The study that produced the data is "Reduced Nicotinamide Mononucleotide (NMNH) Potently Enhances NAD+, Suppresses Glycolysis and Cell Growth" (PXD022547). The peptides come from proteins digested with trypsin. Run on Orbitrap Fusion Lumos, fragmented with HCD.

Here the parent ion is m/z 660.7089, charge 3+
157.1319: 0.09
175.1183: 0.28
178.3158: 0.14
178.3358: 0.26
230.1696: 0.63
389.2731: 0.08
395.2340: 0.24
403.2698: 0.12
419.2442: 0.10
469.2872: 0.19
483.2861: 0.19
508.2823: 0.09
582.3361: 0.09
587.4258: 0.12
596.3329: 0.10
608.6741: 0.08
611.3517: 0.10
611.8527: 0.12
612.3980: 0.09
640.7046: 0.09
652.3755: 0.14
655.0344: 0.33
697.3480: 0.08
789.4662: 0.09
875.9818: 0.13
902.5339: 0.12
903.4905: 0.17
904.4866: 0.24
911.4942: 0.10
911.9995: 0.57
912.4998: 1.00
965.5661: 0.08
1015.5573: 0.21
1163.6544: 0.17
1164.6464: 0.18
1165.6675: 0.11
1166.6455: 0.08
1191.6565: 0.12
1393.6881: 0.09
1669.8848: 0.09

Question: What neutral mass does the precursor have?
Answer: 1979.105 Da, calculated as (m/z − 1.00728) × 3.

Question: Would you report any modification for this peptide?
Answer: Yes. Present: a TMT 6/10/11-plex tag on the N-terminus, a TMT 6/10/11-plex tag on K1, carbamidomethylation on C4, carbamidomethylation on C7 and a TMT 6/10/11-plex tag on K9.

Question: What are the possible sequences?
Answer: [TMT6plex]-K[TMT6plex]FAC[Carbamidomethyl]PEC[Carbamidomethyl]PK[TMT6plex]R [99%]

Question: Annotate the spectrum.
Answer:
m/z 230.1696: cleaved tag
m/z 655.0344: p-NH3 3+
m/z 175.1183: y1
m/z 395.2340: y4 2+
m/z 1015.5573: y6
m/z 483.2861: b4 2+
m/z 903.4905: b9 2+
m/z 1191.6565: b6
m/z 587.4258: b1
m/z 403.2698: b3 2+
m/z 596.3329: b6 2+
m/z 508.2823: y6 2+
m/z 789.4662: y4
m/z 1393.6881: y9
m/z 612.3980: y3-NH3
m/z 697.3480: y9 2+
m/z 965.5661: b4